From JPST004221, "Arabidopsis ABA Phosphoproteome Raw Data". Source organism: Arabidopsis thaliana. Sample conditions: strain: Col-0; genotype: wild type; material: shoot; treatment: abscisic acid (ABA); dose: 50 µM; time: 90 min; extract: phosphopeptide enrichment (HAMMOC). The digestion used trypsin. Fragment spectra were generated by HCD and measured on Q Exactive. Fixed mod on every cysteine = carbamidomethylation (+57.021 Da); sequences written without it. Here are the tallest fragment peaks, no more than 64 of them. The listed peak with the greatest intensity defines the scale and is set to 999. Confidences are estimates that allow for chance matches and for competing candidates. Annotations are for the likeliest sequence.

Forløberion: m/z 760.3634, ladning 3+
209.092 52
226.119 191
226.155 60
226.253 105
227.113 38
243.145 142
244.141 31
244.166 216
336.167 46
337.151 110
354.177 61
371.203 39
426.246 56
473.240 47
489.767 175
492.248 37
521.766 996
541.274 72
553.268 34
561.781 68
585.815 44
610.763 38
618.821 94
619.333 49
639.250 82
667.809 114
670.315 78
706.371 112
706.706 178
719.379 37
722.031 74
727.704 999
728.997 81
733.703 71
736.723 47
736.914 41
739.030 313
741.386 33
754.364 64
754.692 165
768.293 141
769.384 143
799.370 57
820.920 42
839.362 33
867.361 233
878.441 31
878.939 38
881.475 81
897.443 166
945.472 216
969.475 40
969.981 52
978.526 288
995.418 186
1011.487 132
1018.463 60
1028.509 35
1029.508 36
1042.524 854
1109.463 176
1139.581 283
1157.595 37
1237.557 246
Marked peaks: 244.166 -> y2 +PK; 492.248 -> y4 +TM[Oxidation]; 719.379 -> y6 +QV; 945.472 -> y8 +PE; 473.240 -> y8(2+); 1042.524 -> y9 +P; 521.766 -> y9(2+); 585.815 -> y10(2+) +K; 820.920 -> y14(2+); 878.441 -> y15(2+) +D; 244.141 -> b2 +SR; 639.250 -> b5 +LS[Phospho]D; 768.293 -> b6 +E; 867.361 -> b7 +V; 995.418 -> b8 +Q; 1109.463 -> b9 +N; 1237.557 -> b10 +K; 667.809 -> b11(2+) +P; 1018.463 -> b17(2+); 226.155 -> y2-18; 881.475 -> y8-64; 978.526 -> y9-64; 489.767 -> y9-64(2+); 227.113 -> b2-17; 426.246 -> b4-98; 541.274 -> b5-98; 670.315 -> b6-98; 769.384 -> b7-98; 897.443 -> b8-98; 1011.487 -> b9-98; 1139.581 -> b10-98; 618.821 -> b11-98(2+); 969.475 -> b17-98(2+); 839.362 -> a7; 727.704 -> parent-98(3+); 739.030 -> parent-64(3+); 754.364 -> parent-18(3+); 754.692 -> parent-17(3+); 243.145 -> internal NK; 371.203 -> internal QNK; 878.939 -> y15(2+)+i; 969.981 -> b17-98(2+)+i
Sequence: SRLS[Phospho]DEVQNKPPEQVTM[Oxidation]PK [0.75]; or S[Phospho]RLSDEVQNKPPEQVTM[Oxidation]PK [0.20]
Measured neutral mass: 2278.068 Da